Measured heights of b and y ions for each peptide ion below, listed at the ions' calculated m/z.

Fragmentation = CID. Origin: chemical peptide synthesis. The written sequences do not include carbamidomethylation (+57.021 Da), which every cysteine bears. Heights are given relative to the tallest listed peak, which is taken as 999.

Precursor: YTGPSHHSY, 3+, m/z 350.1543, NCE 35
> 182.081;22 y1
> 265.118;188 b2
> 269.113;44 y2
> 272.119;22 y4^2
> 315.635;6 y5^2
> 322.140;4 b3
> 322.145;4 b6^2
> 364.162;34 y6^2
> 390.675;50 b7^2
> 392.672;999 y7^2
> 406.172;7 y3
> 419.193;3 b4
> 434.191;118 b8^2
> 443.196;731 y8^2
> 506.225;1 b5
> 543.231;9 y4
> 630.263;6 y5
> 643.283;1 b6
> 727.316;3 y6
> 780.342;1 b7
> 784.337;1 y7

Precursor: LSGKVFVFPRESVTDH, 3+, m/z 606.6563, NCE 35
> 201.123;20 b2
> 236.114;7 y4^2
> 243.158;90 b5^2
> 258.145;11 b3
> 271.104;31 y2
> 344.151;16 y6^2
> 366.226;240 b7^2
> 372.151;67 y3
> 386.240;76 b4
> 422.201;29 y7^2
> 439.760;33 b8^2
> 470.728;136 y8^2
> 471.220;97 y4
> 485.308;145 b5
> 488.287;43 b9^2
> 544.262;249 y9^2
> 558.252;108 y5
> 566.337;117 b10^2
> 593.796;110 y10^2
> 632.377;65 b6
> 667.330;905 y11^2
> 674.375;69 b12^2
> 687.294;30 y6
> 716.865;999 y12^2
> 723.909;78 b13^2
> 731.445;98 b7
> 774.433;73 b14^2
> 780.912;86 y13^2
> 809.423;354 y14^2
> 831.946;918 b15^2
> 843.396;42 y7
> 852.939;91 y15^2
> 878.513;63 b8
> 940.448;69 y8
> 975.566;4 b9
> 1087.517;46 y9
> 1186.585;6 y10
> 1333.654;14 y11
> 1347.742;2 b12
> 1432.722;1 y12

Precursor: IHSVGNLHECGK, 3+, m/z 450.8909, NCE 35
> 126.079;1 b2^2
> 147.113;4 y1
> 204.134;8 y2
> 219.129;1 b4^2
> 251.150;401 b2
> 304.661;2 b6^2
> 315.637;87 y5^2
> 338.182;29 b3
> 361.203;5 b7^2
> 364.165;43 y3
> 372.179;31 y6^2
> 429.200;340 y7^2
> 429.733;340 b8^2
> 437.251;7 b4
> 457.711;115 y8^2
> 493.208;100 y4
> 494.254;58 b9^2
> 494.272;58 b5
> 507.245;124 y9^2
> 550.761;999 y10^2
> 574.269;10 b10^2
> 602.780;31 b11^2
> 608.315;43 b6
> 619.291;127 y11^2
> 630.266;96 y5
> 721.399;21 b7
> 743.350;13 y6
> 857.393;6 y7
> 858.458;3 b8
> 914.415;40 y8
> 987.501;1 b9
> 1013.483;1 y9
> 1100.515;1 y10

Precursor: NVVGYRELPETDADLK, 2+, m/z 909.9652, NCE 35
> 260.197;59 y2
> 313.187;19 b3
> 370.208;7 b4
> 375.224;40 y3
> 446.261;195 y4
> 466.253;1 b8^2
> 501.261;3 y9^2
> 533.272;6 b5
> 561.288;50 y5
> 579.301;2 b10^2
> 662.336;144 y6
> 687.338;12 b12^2
> 689.373;63 b6
> 722.857;12 b13^2
> 725.365;16 y12^2
> 753.875;66 y13^2
> 780.370;38 b14^2
> 791.378;27 y7
> 803.410;157 y14^2
> 818.416;195 b7
> 836.912;25 b15^2
> 852.944;31 y15^2
> 888.431;498 y8
> 931.500;778 b8
> 1001.515;66 y9
> 1028.552;28 b9
> 1130.558;52 y10
> 1157.595;291 b10
> 1258.643;80 b11
> 1286.659;23 y11
> 1373.670;519 b12
> 1444.707;103 b13
> 1449.722;14 y12
> 1506.743;74 y13
> 1559.734;999 b14
> 1605.812;33 y14
> 1672.818;213 b15

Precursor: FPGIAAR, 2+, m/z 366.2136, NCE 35
> 175.119;6 y1
> 215.642;2 y4^2
> 244.153;3 y5^2
> 245.128;145 b2
> 246.156;31 y2
> 292.679;999 y6^2
> 302.150;23 b3
> 317.193;132 y3
> 415.234;45 b4
> 430.277;33 y4
> 486.271;12 b5
> 487.299;524 y5
> 557.308;4 b6
> 584.352;111 y6

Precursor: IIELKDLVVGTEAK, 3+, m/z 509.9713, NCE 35
> 147.113;4 y1
> 218.150;134 y2
> 224.624;1 y4^2
> 227.175;222 b2
> 253.134;5 y5^2
> 299.202;1 b5^2
> 302.669;360 y6^2
> 347.193;17 y3
> 352.203;38 y7^2
> 356.218;61 b3
> 408.745;5 y8^2
> 413.258;55 b7^2
> 448.240;93 y4
> 466.258;3 y9^2
> 469.302;101 b4
> 505.262;69 y5
> 512.326;1 b9^2
> 530.306;43 y10^2
> 540.837;34 b10^2
> 586.848;151 y11^2
> 591.361;15 b11^2
> 597.397;49 b5
> 604.330;807 y6
> 651.369;999 y12^2
> 655.882;24 b12^2
> 691.401;9 b13^2
> 703.398;40 y7
> 707.911;190 y13^2
> 712.424;20 b6
> 816.483;3 y8
> 825.508;192 b7
> 924.576;413 b8
> 931.509;5 y9
> 1023.645;7 b9
> 1059.604;1 y10
> 1080.666;1 b10